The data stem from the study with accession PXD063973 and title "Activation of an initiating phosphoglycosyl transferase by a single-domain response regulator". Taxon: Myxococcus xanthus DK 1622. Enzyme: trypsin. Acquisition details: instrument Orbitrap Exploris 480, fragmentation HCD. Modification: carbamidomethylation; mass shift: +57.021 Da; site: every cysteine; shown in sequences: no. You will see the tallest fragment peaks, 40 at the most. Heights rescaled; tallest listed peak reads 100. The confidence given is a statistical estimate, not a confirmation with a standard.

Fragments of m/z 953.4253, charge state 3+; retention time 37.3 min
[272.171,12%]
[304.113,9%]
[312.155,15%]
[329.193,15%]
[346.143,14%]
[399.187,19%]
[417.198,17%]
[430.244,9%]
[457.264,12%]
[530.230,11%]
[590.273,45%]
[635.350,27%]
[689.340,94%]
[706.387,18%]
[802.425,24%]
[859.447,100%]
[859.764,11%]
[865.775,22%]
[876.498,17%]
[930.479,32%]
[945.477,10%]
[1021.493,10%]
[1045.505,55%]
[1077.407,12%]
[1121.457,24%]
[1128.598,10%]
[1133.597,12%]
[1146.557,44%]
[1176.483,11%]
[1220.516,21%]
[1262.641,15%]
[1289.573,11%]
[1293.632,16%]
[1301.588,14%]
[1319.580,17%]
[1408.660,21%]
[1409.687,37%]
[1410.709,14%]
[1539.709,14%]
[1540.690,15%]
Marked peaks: 272.17 y2 | 329.19 y3 | 430.24 y4 | 590.27 y5 | 689.34 y6 | 802.43 y7 | 859.45 y8 | 930.48 y9 | 1045.51 y10 | 1146.56 y11 | 1293.63 y12 | 1408.66 y13 | 1539.71 y14 | 417.20 b4 | 1121.46 b11 | 1220.52 b12 | 1319.58 b13 | 312.16 b3-H2O | 399.19 b4-H2O | 530.23 b5-H2O | 1301.59 b13-H2O | 346.14 int. VMD
Peptide call: DTLSMQDSGADVVMDFTDAGIVCTGPR, probability 99%
Mods: only the fixed ones | Formula: C117H188N32O45S3 | Calculated monoisotopic mass: 2857.2568 Da | Share of listed intensity explained: 70% | Bonds covered: 16 of 26 | Protein match: DUF1611 domain-containing protein (MXAN_5109, Q1D260) | Protein's organism: Myxococcus xanthus | Neutral mass: 2857.254 Da | Order not shown by the fragments: D1-S4, M5-D11, P26-R27
Another precursor seems to contribute: AALELFEQEGLAPYLSR (2+), giving 635.35 y5 | 706.39 y6 | 876.50 y8 | 1133.60 y10 | 1262.64 y11